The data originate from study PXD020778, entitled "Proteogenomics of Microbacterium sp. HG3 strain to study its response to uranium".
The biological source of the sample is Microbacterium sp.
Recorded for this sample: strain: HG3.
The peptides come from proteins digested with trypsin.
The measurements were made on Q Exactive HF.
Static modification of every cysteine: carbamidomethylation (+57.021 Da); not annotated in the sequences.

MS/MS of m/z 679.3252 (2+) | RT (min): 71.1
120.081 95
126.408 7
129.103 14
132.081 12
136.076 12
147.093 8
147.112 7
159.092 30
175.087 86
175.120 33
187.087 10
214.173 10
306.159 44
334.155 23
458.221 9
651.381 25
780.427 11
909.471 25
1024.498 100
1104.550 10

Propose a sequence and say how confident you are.
FWDEETYVIR
Posterior probability: 99%
Runners-up: none close

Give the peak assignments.
120.081 [imm F]; 136.076 [imm Y]; 159.092 [imm W]; 175.120 [y1]; 306.159 [a2]; 334.155 [b2]; 651.381 [y5]; 780.427 [y6]; 909.471 [y7]; 1024.498 [y8]

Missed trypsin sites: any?
Missed sites: 0.

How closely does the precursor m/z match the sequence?
The calculated value is m/z 679.3248, and the resulting error is +0.6 ppm.

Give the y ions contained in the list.
y1, y5, y6, y7 and y8.